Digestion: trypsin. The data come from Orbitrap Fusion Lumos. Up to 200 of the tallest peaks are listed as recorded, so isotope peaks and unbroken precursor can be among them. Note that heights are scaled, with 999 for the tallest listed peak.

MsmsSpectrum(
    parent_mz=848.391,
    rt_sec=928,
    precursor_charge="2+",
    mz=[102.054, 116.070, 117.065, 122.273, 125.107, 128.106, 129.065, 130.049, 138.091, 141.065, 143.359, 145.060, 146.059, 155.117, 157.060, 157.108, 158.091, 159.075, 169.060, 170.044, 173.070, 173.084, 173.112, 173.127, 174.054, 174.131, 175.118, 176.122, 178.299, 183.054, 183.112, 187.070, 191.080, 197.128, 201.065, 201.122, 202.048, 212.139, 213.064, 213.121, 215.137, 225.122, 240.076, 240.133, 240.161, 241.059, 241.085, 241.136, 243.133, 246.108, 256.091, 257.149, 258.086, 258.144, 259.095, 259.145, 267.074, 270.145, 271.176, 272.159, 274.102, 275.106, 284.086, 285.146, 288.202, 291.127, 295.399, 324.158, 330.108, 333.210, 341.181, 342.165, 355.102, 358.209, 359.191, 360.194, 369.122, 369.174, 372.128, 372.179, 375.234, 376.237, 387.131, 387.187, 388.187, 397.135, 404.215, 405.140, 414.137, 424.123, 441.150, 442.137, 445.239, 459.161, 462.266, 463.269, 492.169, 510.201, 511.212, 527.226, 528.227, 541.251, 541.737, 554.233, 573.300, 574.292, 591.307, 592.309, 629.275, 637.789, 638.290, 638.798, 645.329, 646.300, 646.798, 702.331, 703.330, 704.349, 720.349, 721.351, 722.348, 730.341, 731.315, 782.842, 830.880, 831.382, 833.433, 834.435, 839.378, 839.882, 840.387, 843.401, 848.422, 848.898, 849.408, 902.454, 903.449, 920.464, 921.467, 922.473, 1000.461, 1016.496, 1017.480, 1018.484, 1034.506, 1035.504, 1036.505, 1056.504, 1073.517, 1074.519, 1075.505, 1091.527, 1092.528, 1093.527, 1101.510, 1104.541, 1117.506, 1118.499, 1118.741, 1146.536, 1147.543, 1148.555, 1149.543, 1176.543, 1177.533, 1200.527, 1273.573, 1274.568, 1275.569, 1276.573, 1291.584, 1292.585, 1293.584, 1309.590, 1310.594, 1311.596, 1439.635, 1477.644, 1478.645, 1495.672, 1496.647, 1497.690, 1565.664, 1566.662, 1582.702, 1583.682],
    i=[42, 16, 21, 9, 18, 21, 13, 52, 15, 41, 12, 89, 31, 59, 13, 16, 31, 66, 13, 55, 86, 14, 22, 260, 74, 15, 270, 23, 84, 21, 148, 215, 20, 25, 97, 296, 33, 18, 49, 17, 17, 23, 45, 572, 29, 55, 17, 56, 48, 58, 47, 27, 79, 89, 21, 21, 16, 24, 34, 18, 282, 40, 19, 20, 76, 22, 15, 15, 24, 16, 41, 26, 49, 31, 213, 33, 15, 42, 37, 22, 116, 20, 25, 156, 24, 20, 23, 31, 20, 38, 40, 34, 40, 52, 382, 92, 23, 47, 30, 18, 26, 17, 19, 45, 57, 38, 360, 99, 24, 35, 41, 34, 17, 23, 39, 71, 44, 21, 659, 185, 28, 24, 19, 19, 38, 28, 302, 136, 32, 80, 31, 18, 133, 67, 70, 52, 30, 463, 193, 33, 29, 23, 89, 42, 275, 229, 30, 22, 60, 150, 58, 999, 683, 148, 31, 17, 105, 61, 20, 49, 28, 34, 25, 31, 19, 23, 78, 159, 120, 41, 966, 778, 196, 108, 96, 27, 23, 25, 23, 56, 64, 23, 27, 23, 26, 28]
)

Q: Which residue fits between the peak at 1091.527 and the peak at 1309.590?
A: Spacing 218.063 -> tryptophan (W) with dioxidation, residue mass 218.069.

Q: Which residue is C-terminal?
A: R, arginine.

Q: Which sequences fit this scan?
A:
#1 LSGEW[Dioxidation]GNSIEESSLR [90%]

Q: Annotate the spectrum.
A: 102.05 [E immonium] | 117.07 [internal SG-CO] | 145.06 [internal SG] | 157.11 [y1-H2O] | 158.09 [y1-NH3] | 159.08 [internal GE-CO] | 169.06 [internal GE-H2O] | 173.13 [a2] | 174.13 [a2 isotope] | 175.12 [y1] | 176.12 [y1 isotope] | 183.11 [b2-H2O] | 187.07 [internal GE] | 201.12 [b2] | 215.14 [internal IE-CO] | 225.12 [internal IE-H2O] | 240.13 [b3-H2O] | 243.13 [internal IE] | 256.09 [internal SGE-H2O] | 258.14 [b3] | 259.15 [b3 isotope] | 271.18 [y2-NH3] | 274.10 [internal SGE] | 275.11 [internal SGE isotope] | 288.20 [y2] | 358.21 [y3-NH3] | 359.19 [a4] | 360.19 [a4 isotope] | 369.17 [b4-H2O] | 375.23 [y3] | 376.24 [y3 isotope] | 387.13 [internal GEW[Dioxidation]-H2O] | 387.19 [b4] | 388.19 [b4 isotope] | 405.14 [internal GEW[Dioxidation]] | 445.24 [y4-NH3] | 462.27 [y4] | 463.27 [y4 isotope] | 492.17 [internal SGEW[Dioxidation]] | 573.30 [y5-H2O] | 591.31 [y5] | 592.31 [y5 isotope] | 646.30 [y11-H2O++] | 720.35 [y6] | 721.35 [y6 isotope] | 782.84 [y14-H2O++] | 833.43 [y7] | 834.44 [y7 isotope] | 839.38 [precursor-H2O++] | 839.88 [precursor-NH3++] | 840.39 [precursor-NH3++ isotope] | 902.45 [y8-H2O] | 903.45 [y8-H2O isotope] | 920.46 [y8] | 921.47 [y8 isotope] | 922.47 [y8 2nd isotope] | 1016.50 [y9-H2O] | 1017.48 [y9-NH3] | 1018.48 [y9-NH3 isotope] | 1034.51 [y9] | 1035.50 [y9 isotope] | 1036.51 [y9 2nd isotope] | 1073.52 [y10-H2O] | 1091.53 [y10] | 1092.53 [y10 isotope] | 1093.53 [y10 2nd isotope] | 1291.58 [y11-H2O] | 1292.59 [y11-H2O isotope] | 1293.58 [y11-H2O 2nd isotope] | 1309.59 [y11] | 1310.59 [y11 isotope] | 1311.60 [y11 2nd isotope] | 1477.64 [y13-H2O] | 1478.65 [y13-H2O isotope] | 1495.67 [y13] | 1565.66 [y14-NH3] | 1566.66 [y14-NH3 isotope] | 1582.70 [y14]

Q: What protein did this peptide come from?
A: Ribonucleoside-triphosphate reductase (nrdD, A0A2L1CA64), residues 456 to 470 (not unique: other genes encoding it, 8).

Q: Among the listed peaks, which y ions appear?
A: y1, y2, y3, y4, y5, y6, y7, y8, y9, y10, y11, y13 and y14.

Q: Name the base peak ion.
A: The ion at m/z 1091.527 is y10, corresponding to the last 10 residues (GNSIEESSLR), charge 1+.

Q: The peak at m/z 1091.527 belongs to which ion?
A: The ion y10 accounts for m/z 1091.527: the last 10 residues (GNSIEESSLR), charge 1+.